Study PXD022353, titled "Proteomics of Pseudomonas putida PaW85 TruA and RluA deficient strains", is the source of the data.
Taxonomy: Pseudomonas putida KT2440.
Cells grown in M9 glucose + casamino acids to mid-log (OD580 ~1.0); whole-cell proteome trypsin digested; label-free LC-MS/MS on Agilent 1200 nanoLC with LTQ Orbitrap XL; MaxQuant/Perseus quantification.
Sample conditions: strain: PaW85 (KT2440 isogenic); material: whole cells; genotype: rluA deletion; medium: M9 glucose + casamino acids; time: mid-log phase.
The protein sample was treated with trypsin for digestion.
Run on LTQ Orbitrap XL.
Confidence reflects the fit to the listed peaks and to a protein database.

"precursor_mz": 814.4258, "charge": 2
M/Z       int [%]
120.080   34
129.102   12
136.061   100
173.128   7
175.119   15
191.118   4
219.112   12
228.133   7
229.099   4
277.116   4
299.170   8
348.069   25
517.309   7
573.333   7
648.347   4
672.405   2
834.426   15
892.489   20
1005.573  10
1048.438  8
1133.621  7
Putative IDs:
#1 AFFEGALGYVGQLQK - 90%
Modified residues: none
Calculated mass: 1626.8406 Da
Intensity explained: 37%
Backbone bonds with an ion: 6 of 14
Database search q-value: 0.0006
Source protein: Sulfatase domain protein (PP_2852, Q88IZ7)
Location: 372-386
Species: Pseudomonas putida
Order not shown by the fragments: A1-F2, F3-E4, G5-A6, G8-Y9, G11-K15
Peak assignments: {"120.080": "immonium F", "129.102": "y1-H2O", "191.118": "a2", "219.112": "b2", "299.170": "int(GQL)", "573.333": "y5", "672.405": "y6", "892.489": "y8", "1005.573": "y9", "1133.621": "y11"}